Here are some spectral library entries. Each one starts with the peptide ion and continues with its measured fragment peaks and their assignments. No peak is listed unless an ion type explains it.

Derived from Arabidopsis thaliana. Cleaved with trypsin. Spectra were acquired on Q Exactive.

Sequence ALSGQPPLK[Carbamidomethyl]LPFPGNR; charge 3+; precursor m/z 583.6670
646.883|100 y11^2+
687.357|34 y6
1195.696|24 y10
1292.747|19 y11
800.443|15 y7
598.350|13 y10^2+
782.933|12 y14^2+
443.243|10 y4
985.561|9 y8
493.315|7 int(PPLK[Carbamidomethyl])
1098.650|6 y9
606.397|5 int(PPLK[Carbamidomethyl]L)
702.395|4 b13^2+
Confidence in the match: 0.90

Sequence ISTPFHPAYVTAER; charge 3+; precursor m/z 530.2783
906.471|100 y8
738.388|26 y6
644.334|21 y11^2+
522.269|13 y9^2+
1043.532|12 y9
720.354|11 y6-18
694.849|10 y12^2+
476.252|9 y4
513.264|8 y9-18^2+
453.737|5 y8^2+
575.314|5 y5
809.415|4 y7
Confidence in the match: 0.99